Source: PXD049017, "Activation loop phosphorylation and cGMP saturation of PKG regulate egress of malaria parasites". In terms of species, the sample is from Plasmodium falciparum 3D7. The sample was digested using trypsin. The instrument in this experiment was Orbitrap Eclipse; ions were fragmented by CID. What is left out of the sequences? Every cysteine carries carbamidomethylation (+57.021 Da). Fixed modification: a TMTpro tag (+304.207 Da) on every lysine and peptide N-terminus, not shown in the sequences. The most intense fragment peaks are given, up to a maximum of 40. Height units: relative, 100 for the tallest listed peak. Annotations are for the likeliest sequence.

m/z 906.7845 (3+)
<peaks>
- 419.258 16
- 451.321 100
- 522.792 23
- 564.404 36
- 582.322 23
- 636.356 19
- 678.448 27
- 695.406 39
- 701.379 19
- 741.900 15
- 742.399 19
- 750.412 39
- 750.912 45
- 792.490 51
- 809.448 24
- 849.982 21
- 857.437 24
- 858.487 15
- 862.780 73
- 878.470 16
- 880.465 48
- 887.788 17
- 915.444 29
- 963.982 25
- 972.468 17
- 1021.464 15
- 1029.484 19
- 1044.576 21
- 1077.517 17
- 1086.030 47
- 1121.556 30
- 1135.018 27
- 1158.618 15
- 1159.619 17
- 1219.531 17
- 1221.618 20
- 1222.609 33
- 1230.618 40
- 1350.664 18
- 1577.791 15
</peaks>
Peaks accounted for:
419.258,b1
451.321,y1
522.792,y6^2+
564.404,y2
582.322,b2
636.356,y8^2+
678.448,y3
695.406,b3
741.900,y10-NH3^2+
742.399,y10-NH3^2+ iso1
750.412,y10^2+
750.912,y10^2+ iso1
792.490,y4
809.448,b4
857.437,b12-H3PO4^2+
878.470,b5-H3PO4
1044.576,y6
1121.556,b7-H3PO4
1158.618,y7
1159.619,y7 iso1
1219.531,b7
Sequences that fit:
#1 NYINS[Phospho]QDVELNHDNNIK, 99%
Chemical formula: C101[13C]14H183N28[15N]4O41P; Calculated mass: 2717.3307 Da; Precursor mass error: +0.3 ppm; Cleavages seen: 12 of 16; Observed mass: 2717.332 Da; Residues the ladder does not order: S5-D7, V8-E9, H12-D13